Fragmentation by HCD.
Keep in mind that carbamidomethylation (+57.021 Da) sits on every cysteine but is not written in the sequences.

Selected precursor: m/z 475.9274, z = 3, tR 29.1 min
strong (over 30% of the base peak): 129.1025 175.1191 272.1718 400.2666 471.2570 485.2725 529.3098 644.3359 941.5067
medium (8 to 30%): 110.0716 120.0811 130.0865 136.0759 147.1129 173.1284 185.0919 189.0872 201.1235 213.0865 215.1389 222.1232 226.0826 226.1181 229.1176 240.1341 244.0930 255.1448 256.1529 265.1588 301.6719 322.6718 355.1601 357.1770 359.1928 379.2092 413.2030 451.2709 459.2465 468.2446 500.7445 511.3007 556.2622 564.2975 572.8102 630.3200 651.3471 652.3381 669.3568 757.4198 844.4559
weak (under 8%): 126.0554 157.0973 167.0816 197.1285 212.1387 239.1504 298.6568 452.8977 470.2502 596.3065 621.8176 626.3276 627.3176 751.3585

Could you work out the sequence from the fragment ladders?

Precursor (3+) at m/z 475.9274: neutral mass 1424.760 Da.

From a start of water plus a proton (19.018), the y ions read from the C-terminal end:
y1 175.1191: +156.1013 = R
y2 272.1718: +97.0527 = P
y3 400.2666: +128.0948 = K
y4 529.3098: +129.0432 = E
y5 644.3359: +115.0261 = D
y6 757.4198: +113.0839 = L/I
y7 844.4559: +87.0361 = S
y8 941.5067: +97.0508 = P
Interval from the last y ion to the full peptide (MH+): 484.26 = a gap, not read here

b fragments, read from the N-terminus, starting with one proton (1.007):
b ion 485.2725: +484.2652 = a gap, not read here
b ion 669.3568: +184.0843 = maybe P + S; order not shown

These singly charged ions give only part of the sequence: (484.2652 Da)PSLDEKPR. L is written for L/I.

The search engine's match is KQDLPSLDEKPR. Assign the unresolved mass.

KQDL weighs 484.265, for the gap of 484.2652.
The whole peptide comes to 1424.762 Da, against 1424.760 measured.

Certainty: 0.99
Identified fragments: 120.08: b2-H2O²⁺, 157.10: PS-CO internal, 167.08: PS-H2O internal, 173.13: SL-CO internal, 175.12: y1, 185.09: PS internal, 201.12: SL internal, 229.12: DL internal, 239.15: b2-H2O, 240.13: b2-NH3, 244.09: QD internal, 255.14: y2-NH3, 256.15: y4-H2O²⁺, 265.16: y4²⁺, 272.17: y2, 322.67: y5²⁺, 355.16: b3-NH3, 357.18: QDL internal, 400.27: y3, 413.20: DLPS internal, 468.24: b4-NH3, 470.25: parent-NH3³⁺, 471.26: y8²⁺, 485.27: b4, 511.30: y4-H2O, 529.31: y4, 626.33: b11²⁺, 644.34: y5, 651.35: b6-H2O, 669.36: b6, 757.42: y6, 844.46: y7, 941.51: y8